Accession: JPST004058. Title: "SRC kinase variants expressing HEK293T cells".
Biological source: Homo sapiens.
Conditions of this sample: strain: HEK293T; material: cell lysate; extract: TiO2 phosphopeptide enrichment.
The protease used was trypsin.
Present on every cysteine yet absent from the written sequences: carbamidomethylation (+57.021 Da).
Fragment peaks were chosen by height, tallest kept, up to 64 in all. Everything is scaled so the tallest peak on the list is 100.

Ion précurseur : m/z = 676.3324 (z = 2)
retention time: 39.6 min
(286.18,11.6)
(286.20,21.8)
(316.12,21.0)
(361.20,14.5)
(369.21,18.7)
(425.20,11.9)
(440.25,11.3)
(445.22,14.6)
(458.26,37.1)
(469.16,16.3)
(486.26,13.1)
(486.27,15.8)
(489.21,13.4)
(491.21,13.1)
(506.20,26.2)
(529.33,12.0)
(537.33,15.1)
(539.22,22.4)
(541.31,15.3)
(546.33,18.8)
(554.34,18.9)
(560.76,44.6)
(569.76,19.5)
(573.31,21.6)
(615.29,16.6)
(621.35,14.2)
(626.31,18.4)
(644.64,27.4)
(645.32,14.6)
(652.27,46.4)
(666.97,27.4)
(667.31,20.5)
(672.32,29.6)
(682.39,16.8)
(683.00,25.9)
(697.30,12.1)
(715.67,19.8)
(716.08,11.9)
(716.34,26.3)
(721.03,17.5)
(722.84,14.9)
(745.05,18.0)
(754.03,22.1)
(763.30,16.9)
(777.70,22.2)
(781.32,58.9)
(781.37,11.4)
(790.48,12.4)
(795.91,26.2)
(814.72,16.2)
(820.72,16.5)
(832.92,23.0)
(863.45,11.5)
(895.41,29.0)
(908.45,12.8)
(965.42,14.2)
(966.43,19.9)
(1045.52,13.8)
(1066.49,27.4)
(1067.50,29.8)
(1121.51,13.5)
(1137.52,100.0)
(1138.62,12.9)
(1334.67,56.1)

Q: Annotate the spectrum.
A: 286.18 -> b3, 369.21 -> b4-H2O, 440.25 -> b5-H2O, 458.26 -> b5, 489.21 -> y3, 652.27 -> y4, 763.30 -> y5-H2O, 781.32 -> y5, 863.45 -> b8, 1066.49 -> y8, 1137.52 -> y9

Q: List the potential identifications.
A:
- TIATALEYVY[+79.9663]K (0.99)

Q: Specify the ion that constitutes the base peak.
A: At m/z 1137.52: y9, corresponding to the last 9 residues (ATALEYVYK), charge 1+.